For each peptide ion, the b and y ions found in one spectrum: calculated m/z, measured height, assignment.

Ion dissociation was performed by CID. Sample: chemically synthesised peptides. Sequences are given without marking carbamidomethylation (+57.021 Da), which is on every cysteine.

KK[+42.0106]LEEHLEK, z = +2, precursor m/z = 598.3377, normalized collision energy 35
276.155	12	y2
299.208	35	b2
389.239	15	y3
404.222	7	b6^2
412.292	21	b3
460.764	17	b7^2
525.285	69	b8^2
526.298	29	y4
534.290	28	y8^2
541.334	13	b4
655.341	26	y5
670.377	17	b5
784.384	37	y6
807.436	23	b6
897.468	100	y7
920.520	49	b7
1049.563	33	b8
1067.573	8	y8

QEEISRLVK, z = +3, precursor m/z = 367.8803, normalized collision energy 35
147.113	8	y1
258.108	4	b2
301.703	100	y5^2
358.245	48	y6^2
422.766	32	y7^2
478.264	32	b8^2
487.287	8	y8^2

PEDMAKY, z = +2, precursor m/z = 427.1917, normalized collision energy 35
182.081	70	y1
227.103	45	b2
310.176	24	y2
314.144	13	y5^2
336.655	13	b6^2
342.130	51	b3
381.213	10	y3
473.170	12	b4
512.254	21	y4
544.207	71	b5
627.281	100	y5
672.302	58	b6
756.323	29	y6

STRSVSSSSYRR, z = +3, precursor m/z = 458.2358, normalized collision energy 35
175.119	39	y1
189.087	7	b2
247.645	7	y3^2
266.148	4	b5^2
291.161	11	y4^2
309.664	7	b6^2
331.220	7	y2
334.677	11	y5^2
345.188	18	b3
378.193	11	y6^2
421.709	50	y7^2
432.220	75	b4
440.212	43	b9^2
471.244	18	y8^2
494.283	14	y3
514.760	79	y9^2
521.744	7	b10^2
531.289	21	b5
581.315	100	y4
599.794	96	b11^2
618.321	25	b6
643.334	4	y11^2
668.347	4	y5
705.353	11	b7
792.385	4	b8

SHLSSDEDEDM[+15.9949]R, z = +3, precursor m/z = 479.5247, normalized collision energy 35
175.119	5	y1
219.094	2	y3^2
225.098	4	b2
283.616	12	y4^2
314.140	15	b6^2
322.154	15	y2
338.182	4	b3
341.129	48	y5^2
378.662	66	b7^2
405.650	20	y6^2
425.214	9	b4
436.175	82	b8^2
437.181	100	y3
463.164	3	y7^2
500.696	75	b9^2
506.680	3	y8^2
512.246	7	b5
550.196	2	y9^2
558.210	16	b10^2
566.224	62	y4
606.738	2	y10^2
627.273	37	b6
631.728	9	b11^2
681.251	60	y5
756.316	45	b7
810.293	4	y6
871.343	14	b8
1000.385	1	b9

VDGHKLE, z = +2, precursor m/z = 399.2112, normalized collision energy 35
148.060	15	y1
215.103	22	b2
261.145	7	y2
263.653	3	y4^2
272.124	4	b3
292.164	100	y5^2
325.685	8	b6^2
349.677	58	y6^2
389.239	15	y3
409.183	4	b4
526.298	7	y4
537.278	6	b5
583.320	48	y5
650.362	17	b6
698.347	18	y6

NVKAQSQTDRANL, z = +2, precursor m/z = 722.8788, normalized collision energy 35
246.145	1	y2
342.214	4	b3
413.251	10	b4
429.227	1	b8^2
452.728	2	y8^2
473.283	17	y4
516.757	2	y9^2
541.309	13	b5
552.276	3	y10^2
564.791	10	b10^2
588.310	9	y5
600.310	8	b11^2
616.323	100	y11^2
628.341	4	b6
657.331	56	b12^2
665.857	18	y12^2
689.358	21	y6
756.400	3	b7
817.416	12	y7
857.448	1	b8
904.448	40	y8
972.474	18	b9
1032.507	34	y9
1103.544	67	y10
1128.576	2	b10
1199.613	2	b11
1231.639	13	y11